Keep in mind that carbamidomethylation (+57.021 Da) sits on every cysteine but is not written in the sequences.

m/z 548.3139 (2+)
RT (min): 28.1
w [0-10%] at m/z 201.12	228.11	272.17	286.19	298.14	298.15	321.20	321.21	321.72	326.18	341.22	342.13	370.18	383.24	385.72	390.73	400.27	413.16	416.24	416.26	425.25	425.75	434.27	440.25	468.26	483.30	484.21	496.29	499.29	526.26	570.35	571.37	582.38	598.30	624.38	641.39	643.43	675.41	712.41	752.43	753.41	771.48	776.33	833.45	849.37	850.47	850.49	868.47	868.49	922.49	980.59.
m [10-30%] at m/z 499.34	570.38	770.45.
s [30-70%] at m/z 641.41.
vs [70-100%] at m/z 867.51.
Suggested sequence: DIPEAAVKPR
Match probability: 0.99
Alternatives: -
Mods: none | Chemical formula: C48H82N14O15 | Precursor error: +4.4 ppm | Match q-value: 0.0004 | Protein: Gliding motility lipoprotein GldK (gldK, A0A3M7L8S6) | Position in protein: 458-467 | Taxon: Chryseobacterium nematophagum | Neutral mass: 1094.613 Da
Matched peaks:
867.51 → y8
641.41 → y6
770.45 → y7
570.38 → y5
499.34 → y4
400.27 → y3
272.17 → y2
298.14 → int. PEA
624.38 → y6-NH3
980.59 → y9
385.72 → y7++
752.43 → y7-H2O
850.47 → y8-NH3
425.25 → y8-H2O++
383.24 → y3-NH3
526.26 → b5
326.18 → b3
321.21 → y6++

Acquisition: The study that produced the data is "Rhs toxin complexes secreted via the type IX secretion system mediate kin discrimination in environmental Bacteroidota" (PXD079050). The biological material was derived from Chryseobacterium nematophagum. The sample: material: culture supernatant (secreted proteins); genotype: wild type; time: overnight culture; extract: TCA precipitation. Proteolysis: trypsin. Instrument for these spectra: timsTOF HT.